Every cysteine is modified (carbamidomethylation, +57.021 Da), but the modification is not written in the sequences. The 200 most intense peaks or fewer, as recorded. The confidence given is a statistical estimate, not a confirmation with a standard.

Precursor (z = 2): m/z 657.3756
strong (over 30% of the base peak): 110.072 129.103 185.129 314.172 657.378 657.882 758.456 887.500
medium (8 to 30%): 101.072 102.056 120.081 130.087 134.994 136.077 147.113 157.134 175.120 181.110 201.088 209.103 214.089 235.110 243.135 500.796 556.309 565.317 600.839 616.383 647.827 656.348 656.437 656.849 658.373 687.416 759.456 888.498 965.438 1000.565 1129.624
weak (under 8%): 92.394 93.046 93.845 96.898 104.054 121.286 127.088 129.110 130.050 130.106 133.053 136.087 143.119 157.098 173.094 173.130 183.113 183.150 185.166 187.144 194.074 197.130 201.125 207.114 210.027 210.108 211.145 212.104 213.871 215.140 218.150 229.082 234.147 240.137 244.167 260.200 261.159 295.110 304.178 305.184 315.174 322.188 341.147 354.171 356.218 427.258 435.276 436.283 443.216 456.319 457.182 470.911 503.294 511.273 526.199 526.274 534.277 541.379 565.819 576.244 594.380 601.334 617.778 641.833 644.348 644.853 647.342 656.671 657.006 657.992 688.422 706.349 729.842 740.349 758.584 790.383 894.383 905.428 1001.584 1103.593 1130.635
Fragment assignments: y1 +K at 147.11, y2 +A at 218.15, y4 +Q(deam)R at 503.29, y5 +L at 616.38, y6 +A at 687.42, y7 +A at 758.46, y8 +E at 887.50, y9++ +L at 500.80, y10 +E at 1129.62, y10++ at 565.32, y11++ +A at 600.84, b2 +LA at 185.13, b3 +E at 314.17, b4 +L at 427.26, y1-H2O at 129.10, y1-NH3 at 130.09, y2-NH3 at 201.13, y10-H2O++ at 556.31, a2 at 157.13, precursor++ at 657.38, int AE-CO at 173.09, int AE at 201.09, int EL-CO at 215.14, int EL at 243.14, int AELE at 443.22, immonium E at 102.06, b3 isotope at 315.17, y10++ isotope at 565.82, precursor++ isotope at 657.88, y6 isotope at 688.42, y7 isotope at 759.46, y8 isotope at 888.50, y10 isotope at 1130.64
Best match: LAELEAALQ(deam)RAK
Certainty: firm, 98%
Modified residues: deamidation on Q9 | Chemical formula: C57H100N16O19 | Precursor mass error: +1.2 ppm | Bonds covered: 10 of 11 | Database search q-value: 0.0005 | Order not fixed by the main ion series: Q9-R10

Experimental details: Sample: Mus musculus. Sample details: material: primary hepatocytes; genotype: liver-specific Cluh knockout. Protein digestion was performed with trypsin. The instrument was Q Exactive, and the fragmentation method was HCD.